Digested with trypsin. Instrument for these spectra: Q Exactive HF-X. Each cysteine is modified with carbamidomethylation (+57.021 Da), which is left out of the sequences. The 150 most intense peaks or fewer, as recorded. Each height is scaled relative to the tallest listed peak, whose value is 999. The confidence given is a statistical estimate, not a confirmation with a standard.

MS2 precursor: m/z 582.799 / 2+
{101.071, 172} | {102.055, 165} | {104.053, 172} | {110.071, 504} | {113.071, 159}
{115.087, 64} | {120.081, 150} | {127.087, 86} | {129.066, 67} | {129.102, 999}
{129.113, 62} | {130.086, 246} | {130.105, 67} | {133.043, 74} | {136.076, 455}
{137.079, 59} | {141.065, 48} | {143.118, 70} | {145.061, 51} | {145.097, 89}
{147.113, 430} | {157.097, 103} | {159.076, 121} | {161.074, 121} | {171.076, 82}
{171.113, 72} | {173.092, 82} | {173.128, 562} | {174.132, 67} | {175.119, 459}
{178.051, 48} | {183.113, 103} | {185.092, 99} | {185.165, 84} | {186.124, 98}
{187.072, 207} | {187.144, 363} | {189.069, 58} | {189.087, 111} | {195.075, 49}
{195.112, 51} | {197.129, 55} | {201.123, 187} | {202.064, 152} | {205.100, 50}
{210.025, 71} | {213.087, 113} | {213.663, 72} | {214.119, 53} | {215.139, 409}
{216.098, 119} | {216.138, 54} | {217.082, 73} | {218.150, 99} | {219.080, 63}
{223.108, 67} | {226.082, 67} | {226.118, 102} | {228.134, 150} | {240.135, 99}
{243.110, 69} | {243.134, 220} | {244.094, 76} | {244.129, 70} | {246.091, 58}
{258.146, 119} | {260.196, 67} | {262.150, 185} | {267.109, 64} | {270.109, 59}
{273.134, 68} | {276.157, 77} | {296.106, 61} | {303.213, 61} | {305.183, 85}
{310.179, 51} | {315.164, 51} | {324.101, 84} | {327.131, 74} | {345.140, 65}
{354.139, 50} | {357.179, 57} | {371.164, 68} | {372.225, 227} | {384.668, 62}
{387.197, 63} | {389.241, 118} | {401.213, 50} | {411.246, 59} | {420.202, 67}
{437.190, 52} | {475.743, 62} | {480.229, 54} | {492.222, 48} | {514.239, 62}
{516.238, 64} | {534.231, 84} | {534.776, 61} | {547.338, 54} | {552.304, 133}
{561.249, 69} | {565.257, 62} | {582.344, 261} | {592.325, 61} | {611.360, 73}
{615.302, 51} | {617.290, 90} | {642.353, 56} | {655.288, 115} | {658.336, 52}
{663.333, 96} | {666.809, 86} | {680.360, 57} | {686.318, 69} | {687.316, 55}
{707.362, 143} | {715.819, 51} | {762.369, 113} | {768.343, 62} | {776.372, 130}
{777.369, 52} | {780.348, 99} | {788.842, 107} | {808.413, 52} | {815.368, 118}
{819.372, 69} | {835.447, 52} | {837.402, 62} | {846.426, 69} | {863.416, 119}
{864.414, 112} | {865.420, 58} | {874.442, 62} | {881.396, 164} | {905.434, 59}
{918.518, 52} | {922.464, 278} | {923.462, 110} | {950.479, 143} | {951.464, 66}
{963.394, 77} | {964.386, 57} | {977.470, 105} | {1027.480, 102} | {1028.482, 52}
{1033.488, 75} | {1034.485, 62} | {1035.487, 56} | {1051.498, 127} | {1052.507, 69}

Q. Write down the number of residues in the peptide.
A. 9 residues in total.

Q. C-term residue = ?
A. Residue: lysine (K).

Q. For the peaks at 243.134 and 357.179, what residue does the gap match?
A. The distance between the peaks is 114.045, which fits the residue mass of asparagine (N), 114.043.

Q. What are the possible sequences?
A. IENQQYLEK
How sure: very strong, 99%

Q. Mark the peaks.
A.
  101.071 Imm-Q
  102.055 Imm-E
  129.102 y(1)-H2O
  130.086 y(1)-NH3
  130.105 y(1)-H2O iso1
  136.076 Imm-Y
  137.079 Imm-Y iso1
  147.113 y(1)
  215.139 a(2)
  243.134 b(2)
  258.146 y(2)-H2O
  276.157 y(2)
  357.179 b(3)
  389.241 y(3)
  534.231 int NQQY
  552.304 y(4)
  663.333 y(5)-NH3
  680.360 y(5)
  808.413 y(6)
  905.434 y(7)-NH3
  922.464 y(7)
  923.462 y(7) iso1
  1033.488 y(8)-H2O
  1034.485 y(8)-H2O iso1
  1035.487 y(8)-H2O iso2
  1051.498 y(8)
  1052.507 y(8) iso1